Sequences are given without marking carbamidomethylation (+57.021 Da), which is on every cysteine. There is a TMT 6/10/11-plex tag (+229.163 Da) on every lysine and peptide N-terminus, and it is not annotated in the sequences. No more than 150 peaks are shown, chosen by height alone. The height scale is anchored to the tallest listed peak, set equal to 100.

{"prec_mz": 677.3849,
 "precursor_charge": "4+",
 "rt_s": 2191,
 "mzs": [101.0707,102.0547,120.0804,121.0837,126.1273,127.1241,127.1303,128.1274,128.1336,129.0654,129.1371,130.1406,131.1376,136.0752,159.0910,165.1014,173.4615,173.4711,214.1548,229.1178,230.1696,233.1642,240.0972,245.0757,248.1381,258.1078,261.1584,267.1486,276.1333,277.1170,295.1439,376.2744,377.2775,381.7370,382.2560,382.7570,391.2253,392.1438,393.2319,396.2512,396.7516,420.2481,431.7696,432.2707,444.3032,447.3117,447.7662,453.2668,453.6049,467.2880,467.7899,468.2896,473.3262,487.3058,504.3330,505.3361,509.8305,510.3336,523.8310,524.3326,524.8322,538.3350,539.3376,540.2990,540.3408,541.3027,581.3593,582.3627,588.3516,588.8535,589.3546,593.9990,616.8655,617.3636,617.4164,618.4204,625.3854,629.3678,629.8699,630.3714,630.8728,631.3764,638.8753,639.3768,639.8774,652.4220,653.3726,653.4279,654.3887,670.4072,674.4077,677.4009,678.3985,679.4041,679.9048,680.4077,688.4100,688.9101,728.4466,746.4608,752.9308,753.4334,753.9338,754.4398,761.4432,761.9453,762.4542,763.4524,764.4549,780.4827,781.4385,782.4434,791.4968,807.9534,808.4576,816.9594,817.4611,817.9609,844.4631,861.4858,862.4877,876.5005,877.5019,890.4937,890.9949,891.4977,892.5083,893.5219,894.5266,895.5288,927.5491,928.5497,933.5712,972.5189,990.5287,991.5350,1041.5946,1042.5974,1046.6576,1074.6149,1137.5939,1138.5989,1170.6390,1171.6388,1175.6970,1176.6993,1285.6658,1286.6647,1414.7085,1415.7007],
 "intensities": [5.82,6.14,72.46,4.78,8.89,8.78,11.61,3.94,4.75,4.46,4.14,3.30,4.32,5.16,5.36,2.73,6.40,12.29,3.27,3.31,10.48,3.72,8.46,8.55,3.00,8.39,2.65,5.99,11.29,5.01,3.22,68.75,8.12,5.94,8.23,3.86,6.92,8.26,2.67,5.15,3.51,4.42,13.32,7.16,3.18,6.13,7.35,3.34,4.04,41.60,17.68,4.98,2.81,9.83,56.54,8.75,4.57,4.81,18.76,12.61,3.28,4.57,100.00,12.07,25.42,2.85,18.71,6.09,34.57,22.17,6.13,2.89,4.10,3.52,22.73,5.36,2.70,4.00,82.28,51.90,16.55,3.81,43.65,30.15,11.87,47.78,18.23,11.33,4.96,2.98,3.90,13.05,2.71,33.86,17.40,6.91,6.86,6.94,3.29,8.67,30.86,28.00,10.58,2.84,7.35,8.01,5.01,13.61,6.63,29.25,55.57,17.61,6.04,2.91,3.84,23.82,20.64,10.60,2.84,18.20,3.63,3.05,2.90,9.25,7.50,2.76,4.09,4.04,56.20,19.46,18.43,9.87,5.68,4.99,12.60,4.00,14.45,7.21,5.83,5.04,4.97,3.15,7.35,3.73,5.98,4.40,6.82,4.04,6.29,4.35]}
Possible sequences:
1. TLHPIAAIETVEQFFQIYK (99%)
Mods: only the fixed ones
Elemental formula: C123[13C]8H202N26[15N]2O33
Monoisotopic mass: 2705.5198 Da
Bonds covered: 16 of 18
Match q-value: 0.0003
Source protein: Translation initiation factor (CTHT_0065560, G0SG98)
Residues: 202-220
Organism: Chaetomium thermophilum
Neutral mass: 2705.510 Da
Matched peaks: 101.0707 is imm. Q; 102.0547 is imm. E; 120.0804 is imm. F; 121.0837 is imm. F M+1; 126.1273 is reporter; 127.1241 is reporter; 127.1303 is reporter; 128.1274 is reporter; 128.1336 is reporter; 129.1371 is reporter; 130.1406 is reporter; 131.1376 is reporter; 136.0752 is imm. Y; 229.1178 is VE internal; 230.1696 is tag ion; 240.0972 is EQ-18 internal; 248.1381 is QF-28 internal; 258.1078 is EQ internal; 267.1486 is FF-28 internal; 276.1333 is QF internal; 295.1439 is FF internal; 376.2744 is y1; 377.2775 is y1 M+1; 396.2512 is b5^2; 396.7516 is b5^2 M+1; 431.7696 is b6^2; 432.2707 is b6^2 M+1; 444.3032 is b2; 467.2880 is b7^2; 467.7899 is b7^2 M+1; 468.2896 is b7^2 M+2; 523.8310 is b8^2; 524.3326 is b8^2 M+1; 524.8322 is b8^2 M+2; 539.3376 is y2; 540.3408 is y2 M+1; 581.3593 is b3; 582.3627 is b3 M+1; 588.3516 is b9^2; 588.8535 is b9^2 M+1; 589.3546 is b9^2 M+2; 629.8699 is b10-18^2; 630.3714 is b10-18^2 M+1; 630.8728 is b10-18^2 M+2; 631.3764 is b10-18^2 M+3; 638.8753 is b10^2; 639.3768 is b10^2 M+1; 639.8774 is b10^2 M+2; 652.4220 is y3; 653.4279 is y3 M+1; 679.4041 is b11-18^2; 679.9048 is b11-18^2 M+1; 680.4077 is b11-18^2 M+2; 688.4100 is b11^2; 688.9101 is b11^2 M+1; 752.9308 is b12^2; 753.4334 is b12^2 M+1; 753.9338 is b12^2 M+2; 754.4398 is b12^2 M+3; 763.4524 is y4-17; 764.4549 is y4-17 M+1; 780.4827 is y4; 791.4968 is b5; 807.9534 is b13-18^2; 808.4576 is b13-18^2 M+1; 816.9594 is b13^2; 817.4611 is b13^2 M+1; 817.9609 is b13^2 M+2; 890.4937 is b14^2; 890.9949 is b14^2 M+1; 891.4977 is b14^2 M+2; 927.5491 is y5; 928.5497 is y5 M+1; 933.5712 is b7; 1046.6576 is b8; 1074.6149 is y6; 1175.6970 is b9; 1176.6993 is b9 M+1
Likely co-fragmented peptide: YFIQLFEDELQK (3+), giving 504.3330 is y2; 540.2990 is b2; 617.4164 is y3; 746.4608 is y4; 781.4385 is b4; 861.4858 is y5; 894.5266 is b5; 990.5287 is y6; 1041.5946 is b6; 1137.5939 is y7; 1170.6390 is b7; 1285.6658 is b8; 1414.7085 is b9

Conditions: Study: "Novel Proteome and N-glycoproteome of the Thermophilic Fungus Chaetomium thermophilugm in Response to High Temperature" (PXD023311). The specimen is from Thermochaetoides thermophila. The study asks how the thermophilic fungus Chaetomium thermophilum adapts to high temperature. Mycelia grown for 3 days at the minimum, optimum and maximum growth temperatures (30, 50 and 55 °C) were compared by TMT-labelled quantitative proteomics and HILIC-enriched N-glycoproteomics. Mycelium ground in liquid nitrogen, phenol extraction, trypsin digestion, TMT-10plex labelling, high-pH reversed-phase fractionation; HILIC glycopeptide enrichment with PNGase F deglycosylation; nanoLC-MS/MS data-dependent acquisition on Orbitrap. Digestion: trypsin. Spectra were recorded on Q Exactive Plus using HCD fragmentation.